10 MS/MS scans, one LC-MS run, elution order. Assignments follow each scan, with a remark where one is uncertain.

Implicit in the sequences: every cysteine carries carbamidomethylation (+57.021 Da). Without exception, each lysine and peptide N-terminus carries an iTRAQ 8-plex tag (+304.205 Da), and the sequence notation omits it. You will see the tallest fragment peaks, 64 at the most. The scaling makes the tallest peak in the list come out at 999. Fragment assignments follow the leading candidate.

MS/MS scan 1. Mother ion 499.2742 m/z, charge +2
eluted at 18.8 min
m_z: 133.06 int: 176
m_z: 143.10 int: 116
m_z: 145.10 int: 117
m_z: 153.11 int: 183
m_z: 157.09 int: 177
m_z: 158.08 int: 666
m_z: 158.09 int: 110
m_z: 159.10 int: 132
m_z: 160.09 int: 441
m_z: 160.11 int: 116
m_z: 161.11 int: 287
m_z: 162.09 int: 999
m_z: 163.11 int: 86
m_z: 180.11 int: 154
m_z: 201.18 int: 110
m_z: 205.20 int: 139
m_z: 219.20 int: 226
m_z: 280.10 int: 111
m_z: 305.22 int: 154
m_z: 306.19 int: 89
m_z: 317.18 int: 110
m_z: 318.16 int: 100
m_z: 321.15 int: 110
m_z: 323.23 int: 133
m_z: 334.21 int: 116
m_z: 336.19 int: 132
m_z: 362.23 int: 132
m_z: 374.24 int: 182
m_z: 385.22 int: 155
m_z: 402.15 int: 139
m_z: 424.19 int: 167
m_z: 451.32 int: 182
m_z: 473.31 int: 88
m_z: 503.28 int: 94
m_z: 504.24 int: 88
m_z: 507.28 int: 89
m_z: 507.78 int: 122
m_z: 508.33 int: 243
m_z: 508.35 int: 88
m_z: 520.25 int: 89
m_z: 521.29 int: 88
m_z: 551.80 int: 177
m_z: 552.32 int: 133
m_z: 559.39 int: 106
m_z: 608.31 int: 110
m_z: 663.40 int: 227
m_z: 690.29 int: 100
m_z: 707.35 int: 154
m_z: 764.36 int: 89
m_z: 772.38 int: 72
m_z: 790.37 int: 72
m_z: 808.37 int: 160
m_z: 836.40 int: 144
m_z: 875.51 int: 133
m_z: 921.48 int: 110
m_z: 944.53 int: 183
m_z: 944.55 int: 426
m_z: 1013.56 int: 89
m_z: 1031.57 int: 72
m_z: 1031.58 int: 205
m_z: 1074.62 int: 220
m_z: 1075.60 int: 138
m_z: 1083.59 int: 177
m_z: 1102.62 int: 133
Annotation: no assignments
Candidates, best first: unknown

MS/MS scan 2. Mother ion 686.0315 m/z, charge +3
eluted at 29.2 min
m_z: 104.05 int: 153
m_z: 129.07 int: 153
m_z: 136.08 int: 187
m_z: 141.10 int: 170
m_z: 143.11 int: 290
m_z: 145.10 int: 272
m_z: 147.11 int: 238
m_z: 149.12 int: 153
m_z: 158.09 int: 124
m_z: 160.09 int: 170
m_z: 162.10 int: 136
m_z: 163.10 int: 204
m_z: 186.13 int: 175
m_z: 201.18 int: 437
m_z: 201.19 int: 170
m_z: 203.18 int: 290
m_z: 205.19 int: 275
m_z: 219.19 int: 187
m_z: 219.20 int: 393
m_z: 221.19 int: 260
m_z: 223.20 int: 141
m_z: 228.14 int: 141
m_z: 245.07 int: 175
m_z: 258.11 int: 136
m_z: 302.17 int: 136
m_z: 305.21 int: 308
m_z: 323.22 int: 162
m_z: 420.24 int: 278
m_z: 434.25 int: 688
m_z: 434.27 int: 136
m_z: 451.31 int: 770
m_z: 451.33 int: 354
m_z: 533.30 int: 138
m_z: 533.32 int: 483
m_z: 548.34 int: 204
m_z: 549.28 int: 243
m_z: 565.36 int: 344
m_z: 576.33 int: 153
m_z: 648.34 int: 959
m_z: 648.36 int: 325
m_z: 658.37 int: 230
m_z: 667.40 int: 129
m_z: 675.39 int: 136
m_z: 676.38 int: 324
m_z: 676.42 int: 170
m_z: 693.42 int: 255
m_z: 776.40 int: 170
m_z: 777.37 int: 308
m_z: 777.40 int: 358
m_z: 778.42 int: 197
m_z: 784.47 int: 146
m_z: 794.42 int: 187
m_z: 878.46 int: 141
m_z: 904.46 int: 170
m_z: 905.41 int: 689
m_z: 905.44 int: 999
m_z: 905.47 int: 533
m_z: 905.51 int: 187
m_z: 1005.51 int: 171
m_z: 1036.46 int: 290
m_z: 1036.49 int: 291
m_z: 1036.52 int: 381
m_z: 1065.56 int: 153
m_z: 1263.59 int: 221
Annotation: no assignments
Candidates, best first: not identified

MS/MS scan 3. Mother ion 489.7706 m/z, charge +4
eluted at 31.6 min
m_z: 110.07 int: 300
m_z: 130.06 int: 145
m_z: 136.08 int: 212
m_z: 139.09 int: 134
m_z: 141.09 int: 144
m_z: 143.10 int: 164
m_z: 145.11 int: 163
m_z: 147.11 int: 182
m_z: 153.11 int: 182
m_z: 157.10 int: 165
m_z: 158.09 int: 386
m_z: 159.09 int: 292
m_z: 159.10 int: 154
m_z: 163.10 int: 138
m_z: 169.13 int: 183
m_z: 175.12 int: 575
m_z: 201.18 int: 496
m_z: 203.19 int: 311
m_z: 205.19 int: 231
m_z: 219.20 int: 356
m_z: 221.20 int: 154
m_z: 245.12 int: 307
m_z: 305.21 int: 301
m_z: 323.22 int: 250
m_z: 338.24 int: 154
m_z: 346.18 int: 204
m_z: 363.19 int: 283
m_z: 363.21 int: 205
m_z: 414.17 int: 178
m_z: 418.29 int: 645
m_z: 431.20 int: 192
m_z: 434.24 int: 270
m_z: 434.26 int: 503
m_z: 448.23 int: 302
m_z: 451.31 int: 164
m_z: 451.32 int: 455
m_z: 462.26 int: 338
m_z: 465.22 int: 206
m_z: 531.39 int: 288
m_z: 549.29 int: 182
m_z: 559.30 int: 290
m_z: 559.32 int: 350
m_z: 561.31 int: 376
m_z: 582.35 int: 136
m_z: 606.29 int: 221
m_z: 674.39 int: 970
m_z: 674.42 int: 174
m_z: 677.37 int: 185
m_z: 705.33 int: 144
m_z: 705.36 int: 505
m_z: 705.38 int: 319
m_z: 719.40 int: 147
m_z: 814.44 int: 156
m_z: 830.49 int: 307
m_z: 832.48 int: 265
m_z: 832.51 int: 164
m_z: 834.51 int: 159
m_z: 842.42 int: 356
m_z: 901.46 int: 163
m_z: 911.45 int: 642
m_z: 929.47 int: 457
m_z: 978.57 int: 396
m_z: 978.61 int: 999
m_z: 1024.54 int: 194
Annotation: no assignments
Candidates, best first: not identified

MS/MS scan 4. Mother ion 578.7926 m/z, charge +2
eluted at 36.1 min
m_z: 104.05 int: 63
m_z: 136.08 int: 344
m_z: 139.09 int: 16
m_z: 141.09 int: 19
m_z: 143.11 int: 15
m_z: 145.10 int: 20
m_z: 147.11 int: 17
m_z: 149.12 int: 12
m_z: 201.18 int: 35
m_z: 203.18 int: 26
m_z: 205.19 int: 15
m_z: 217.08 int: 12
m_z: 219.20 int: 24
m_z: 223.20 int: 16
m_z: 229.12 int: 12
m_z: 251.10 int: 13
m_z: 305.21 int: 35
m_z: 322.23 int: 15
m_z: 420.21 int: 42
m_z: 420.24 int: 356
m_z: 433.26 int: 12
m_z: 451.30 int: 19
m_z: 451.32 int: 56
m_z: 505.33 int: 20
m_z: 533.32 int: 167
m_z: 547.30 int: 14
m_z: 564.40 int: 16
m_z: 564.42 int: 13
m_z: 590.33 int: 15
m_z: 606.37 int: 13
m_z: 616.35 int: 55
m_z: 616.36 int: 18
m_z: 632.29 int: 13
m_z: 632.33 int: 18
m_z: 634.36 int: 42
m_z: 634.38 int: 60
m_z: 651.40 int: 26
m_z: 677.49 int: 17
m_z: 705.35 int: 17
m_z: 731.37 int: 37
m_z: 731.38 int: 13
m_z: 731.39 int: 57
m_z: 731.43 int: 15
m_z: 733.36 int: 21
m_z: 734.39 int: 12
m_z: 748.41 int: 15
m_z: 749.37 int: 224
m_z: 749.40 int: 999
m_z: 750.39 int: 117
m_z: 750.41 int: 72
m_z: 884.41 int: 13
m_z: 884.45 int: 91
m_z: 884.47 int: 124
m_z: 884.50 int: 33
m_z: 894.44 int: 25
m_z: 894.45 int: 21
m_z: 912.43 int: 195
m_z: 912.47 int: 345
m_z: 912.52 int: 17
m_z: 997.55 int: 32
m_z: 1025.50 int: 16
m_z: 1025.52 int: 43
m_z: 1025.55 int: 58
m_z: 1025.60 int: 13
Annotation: no assignments
Candidates, best first: unassigned

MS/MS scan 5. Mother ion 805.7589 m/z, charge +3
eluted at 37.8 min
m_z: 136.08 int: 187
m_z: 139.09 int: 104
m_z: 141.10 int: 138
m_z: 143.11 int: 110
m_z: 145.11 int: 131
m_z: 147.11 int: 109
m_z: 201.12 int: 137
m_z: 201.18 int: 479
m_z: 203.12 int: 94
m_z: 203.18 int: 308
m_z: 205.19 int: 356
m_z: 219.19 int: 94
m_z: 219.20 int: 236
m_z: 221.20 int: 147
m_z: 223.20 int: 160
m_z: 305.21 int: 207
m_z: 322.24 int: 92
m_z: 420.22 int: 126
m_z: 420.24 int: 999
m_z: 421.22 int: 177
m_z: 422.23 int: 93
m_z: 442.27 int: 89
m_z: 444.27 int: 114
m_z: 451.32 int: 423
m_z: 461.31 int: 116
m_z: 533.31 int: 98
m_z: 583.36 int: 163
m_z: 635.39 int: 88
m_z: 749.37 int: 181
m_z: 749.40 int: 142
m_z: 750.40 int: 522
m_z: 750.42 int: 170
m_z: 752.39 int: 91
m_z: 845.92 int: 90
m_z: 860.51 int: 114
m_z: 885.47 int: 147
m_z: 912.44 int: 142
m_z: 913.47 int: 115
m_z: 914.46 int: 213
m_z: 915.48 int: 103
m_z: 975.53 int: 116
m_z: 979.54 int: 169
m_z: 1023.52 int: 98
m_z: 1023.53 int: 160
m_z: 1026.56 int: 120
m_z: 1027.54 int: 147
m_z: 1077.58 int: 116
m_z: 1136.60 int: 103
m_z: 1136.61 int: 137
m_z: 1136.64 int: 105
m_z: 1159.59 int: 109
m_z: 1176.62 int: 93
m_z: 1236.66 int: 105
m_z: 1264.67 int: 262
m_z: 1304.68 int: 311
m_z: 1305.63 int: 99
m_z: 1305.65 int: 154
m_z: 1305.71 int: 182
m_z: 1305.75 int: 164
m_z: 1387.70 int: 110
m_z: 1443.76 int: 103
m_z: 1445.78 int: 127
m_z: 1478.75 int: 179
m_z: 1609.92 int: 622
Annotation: no assignments
Candidates, best first: not identified

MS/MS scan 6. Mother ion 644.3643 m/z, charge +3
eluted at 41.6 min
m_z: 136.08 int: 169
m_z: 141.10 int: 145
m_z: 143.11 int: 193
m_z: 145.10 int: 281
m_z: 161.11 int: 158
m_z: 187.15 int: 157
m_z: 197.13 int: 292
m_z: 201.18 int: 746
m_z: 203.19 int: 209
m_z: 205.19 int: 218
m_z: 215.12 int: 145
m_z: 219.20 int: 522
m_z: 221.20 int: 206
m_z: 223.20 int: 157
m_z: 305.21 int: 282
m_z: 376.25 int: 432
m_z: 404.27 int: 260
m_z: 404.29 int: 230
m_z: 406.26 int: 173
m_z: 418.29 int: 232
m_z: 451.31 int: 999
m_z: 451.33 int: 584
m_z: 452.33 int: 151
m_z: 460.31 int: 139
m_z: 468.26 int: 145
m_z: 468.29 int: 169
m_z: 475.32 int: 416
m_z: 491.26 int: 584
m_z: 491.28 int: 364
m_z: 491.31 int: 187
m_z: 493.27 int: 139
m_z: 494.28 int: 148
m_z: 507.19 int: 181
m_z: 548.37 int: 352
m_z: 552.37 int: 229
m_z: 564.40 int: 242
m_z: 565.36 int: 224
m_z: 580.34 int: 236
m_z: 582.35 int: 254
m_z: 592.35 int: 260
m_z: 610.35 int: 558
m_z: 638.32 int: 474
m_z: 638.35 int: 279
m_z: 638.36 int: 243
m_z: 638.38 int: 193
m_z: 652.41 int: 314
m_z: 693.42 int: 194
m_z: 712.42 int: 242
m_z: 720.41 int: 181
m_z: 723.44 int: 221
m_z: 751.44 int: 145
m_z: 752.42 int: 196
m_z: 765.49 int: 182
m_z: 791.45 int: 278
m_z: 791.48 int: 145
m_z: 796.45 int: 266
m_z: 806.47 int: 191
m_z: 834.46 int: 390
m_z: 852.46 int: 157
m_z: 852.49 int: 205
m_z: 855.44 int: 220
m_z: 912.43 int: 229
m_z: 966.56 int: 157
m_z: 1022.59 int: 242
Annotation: no assignments
Candidates, best first: none found

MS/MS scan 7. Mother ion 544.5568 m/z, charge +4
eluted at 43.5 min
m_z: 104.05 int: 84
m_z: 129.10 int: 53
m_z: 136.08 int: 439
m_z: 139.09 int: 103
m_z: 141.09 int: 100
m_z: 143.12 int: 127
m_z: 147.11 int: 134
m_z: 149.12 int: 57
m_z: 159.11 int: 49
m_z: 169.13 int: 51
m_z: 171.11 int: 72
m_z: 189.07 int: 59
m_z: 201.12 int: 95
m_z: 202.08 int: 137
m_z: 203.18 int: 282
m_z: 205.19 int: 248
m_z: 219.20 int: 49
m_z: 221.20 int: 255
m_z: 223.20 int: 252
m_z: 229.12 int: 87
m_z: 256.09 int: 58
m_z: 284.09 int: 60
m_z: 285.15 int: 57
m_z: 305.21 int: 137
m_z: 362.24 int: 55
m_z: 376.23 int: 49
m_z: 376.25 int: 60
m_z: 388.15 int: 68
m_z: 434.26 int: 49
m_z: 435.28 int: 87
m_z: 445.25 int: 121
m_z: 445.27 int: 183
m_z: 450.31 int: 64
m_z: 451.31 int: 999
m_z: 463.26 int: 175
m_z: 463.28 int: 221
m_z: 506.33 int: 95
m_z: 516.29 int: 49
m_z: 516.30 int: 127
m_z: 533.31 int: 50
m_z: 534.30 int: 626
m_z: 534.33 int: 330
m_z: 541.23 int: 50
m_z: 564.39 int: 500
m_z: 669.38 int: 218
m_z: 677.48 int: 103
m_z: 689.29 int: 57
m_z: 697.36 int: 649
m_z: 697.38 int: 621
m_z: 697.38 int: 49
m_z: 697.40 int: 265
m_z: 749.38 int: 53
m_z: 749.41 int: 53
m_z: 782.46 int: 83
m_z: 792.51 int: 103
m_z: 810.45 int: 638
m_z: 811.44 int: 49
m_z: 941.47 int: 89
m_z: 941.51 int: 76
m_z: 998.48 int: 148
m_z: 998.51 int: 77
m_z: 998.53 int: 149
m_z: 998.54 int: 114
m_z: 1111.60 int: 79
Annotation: no assignments
Candidates, best first: none found

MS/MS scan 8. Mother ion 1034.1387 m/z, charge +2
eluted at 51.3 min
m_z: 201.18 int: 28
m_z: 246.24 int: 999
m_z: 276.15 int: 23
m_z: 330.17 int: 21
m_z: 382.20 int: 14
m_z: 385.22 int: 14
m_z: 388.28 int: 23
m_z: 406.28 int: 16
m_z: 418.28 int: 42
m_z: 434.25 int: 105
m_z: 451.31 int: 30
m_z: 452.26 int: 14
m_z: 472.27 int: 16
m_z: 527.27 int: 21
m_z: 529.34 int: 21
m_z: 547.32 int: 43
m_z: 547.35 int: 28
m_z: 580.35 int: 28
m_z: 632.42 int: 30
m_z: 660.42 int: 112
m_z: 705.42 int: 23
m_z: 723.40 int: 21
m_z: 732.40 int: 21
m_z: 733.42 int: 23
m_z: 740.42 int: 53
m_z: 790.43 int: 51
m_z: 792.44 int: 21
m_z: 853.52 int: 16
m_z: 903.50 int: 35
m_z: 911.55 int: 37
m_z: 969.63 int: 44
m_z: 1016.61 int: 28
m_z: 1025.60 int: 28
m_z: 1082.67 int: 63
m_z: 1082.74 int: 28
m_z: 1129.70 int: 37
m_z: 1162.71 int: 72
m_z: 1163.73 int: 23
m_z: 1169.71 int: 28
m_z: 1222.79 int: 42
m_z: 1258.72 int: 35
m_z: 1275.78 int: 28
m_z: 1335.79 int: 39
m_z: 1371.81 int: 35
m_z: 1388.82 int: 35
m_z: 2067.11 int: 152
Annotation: no assignments
Candidates, best first: unassigned

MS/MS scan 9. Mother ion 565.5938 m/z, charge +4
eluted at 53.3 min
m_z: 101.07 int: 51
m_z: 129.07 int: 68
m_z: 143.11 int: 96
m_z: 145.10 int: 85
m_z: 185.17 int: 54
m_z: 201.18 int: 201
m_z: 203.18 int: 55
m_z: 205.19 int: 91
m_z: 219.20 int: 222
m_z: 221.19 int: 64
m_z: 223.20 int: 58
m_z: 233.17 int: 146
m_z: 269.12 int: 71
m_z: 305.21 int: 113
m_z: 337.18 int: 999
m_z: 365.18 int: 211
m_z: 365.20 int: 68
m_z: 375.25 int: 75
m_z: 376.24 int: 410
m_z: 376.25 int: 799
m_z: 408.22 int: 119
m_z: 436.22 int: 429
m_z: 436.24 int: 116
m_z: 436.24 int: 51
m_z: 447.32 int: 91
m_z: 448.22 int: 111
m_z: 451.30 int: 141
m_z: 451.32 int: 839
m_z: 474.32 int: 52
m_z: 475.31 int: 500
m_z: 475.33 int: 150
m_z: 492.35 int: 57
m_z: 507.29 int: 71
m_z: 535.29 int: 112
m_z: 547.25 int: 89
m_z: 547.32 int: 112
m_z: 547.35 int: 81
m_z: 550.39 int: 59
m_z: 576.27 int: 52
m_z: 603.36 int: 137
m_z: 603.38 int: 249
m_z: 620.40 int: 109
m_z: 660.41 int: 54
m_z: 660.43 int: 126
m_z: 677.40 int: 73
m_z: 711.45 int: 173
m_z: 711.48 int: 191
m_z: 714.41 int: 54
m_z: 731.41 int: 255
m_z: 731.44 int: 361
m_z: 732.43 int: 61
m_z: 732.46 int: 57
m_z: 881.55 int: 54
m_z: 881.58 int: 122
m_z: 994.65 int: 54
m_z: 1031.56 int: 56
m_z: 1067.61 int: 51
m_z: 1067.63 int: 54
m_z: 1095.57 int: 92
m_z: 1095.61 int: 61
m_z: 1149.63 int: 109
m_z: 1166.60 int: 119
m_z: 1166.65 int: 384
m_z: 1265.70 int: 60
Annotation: no assignments
Candidates, best first: unknown

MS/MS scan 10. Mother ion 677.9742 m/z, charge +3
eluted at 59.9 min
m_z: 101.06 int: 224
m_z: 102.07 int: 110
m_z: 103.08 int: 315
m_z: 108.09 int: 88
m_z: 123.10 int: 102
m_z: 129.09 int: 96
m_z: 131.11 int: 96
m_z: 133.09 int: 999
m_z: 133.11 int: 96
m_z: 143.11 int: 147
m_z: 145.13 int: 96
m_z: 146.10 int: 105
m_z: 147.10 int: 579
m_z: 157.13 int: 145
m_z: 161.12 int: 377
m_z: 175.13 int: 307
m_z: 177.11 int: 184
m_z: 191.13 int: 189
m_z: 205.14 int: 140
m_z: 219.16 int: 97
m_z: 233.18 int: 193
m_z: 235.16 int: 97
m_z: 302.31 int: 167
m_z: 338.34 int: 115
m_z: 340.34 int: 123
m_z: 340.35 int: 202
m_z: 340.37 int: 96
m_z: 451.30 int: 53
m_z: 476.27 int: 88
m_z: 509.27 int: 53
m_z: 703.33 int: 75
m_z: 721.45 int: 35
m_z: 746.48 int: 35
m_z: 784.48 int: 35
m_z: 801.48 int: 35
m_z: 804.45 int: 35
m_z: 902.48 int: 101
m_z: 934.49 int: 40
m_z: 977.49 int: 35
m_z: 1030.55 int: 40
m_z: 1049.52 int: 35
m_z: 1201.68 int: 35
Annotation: no assignments
Candidates, best first: not identified

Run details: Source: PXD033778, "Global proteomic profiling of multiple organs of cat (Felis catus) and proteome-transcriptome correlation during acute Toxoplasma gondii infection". Organism: Felis catus. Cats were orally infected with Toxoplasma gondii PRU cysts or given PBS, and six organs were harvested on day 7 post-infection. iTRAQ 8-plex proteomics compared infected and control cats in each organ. Recorded for this sample: time: 7 days post-infection. Digestion of the proteins employed trypsin. Spectrometer: TripleTOF 5600.